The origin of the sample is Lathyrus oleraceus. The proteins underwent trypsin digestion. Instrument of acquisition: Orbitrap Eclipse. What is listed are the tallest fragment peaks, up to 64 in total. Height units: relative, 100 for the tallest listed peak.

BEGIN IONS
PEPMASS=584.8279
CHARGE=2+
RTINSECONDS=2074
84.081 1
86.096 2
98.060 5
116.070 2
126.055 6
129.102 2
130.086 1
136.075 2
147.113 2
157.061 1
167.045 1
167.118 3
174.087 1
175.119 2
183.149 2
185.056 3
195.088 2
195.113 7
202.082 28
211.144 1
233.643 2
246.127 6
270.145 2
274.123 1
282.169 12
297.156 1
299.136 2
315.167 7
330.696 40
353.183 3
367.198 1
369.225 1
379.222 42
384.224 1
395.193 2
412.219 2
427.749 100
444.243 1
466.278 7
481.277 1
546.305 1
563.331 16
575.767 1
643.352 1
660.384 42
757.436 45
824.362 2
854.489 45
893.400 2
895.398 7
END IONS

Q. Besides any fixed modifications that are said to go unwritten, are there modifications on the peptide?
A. No, none.

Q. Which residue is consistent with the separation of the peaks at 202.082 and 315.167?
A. Measured gap 113.085 versus residue mass 113.084: a match to leucine or isoleucine (L/I).

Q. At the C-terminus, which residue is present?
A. The residue is arginine (R).

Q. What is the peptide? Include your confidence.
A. SNLPPPPPPPR
Probability correct: 99%

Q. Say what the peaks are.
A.
ion	m/z
y1 +R	175.119
y3 +PP	369.225
y4 +P	466.278
y5 +P	563.331
y5(2+)	282.169
y6 +P	660.384
y6(2+)	330.696
y7 +P	757.436
y7(2+)	379.222
y8 +P	854.489
y8(2+)	427.749
b2 +SN	202.082
b3 +L	315.167
b4 +P	412.219
y5-17	546.305
y6-17	643.352
b2-17	185.056
b3-18	297.156
b4-17	395.193
a2	174.087
a4	384.224
int(PP-28)	167.118
int(LP-28)	183.149
int(PP)	195.113
int(LP)	211.144
Imm-L/I	86.096

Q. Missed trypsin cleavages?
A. None were missed.

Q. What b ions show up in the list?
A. b2, b3 and b4.

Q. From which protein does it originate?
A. Guanine nucleotide-binding protein alpha subunit (KIW84_042485, A0A9D4XCN1, Pisum sativum), residues 289 to 299; it is shared, with other genes numbering 1.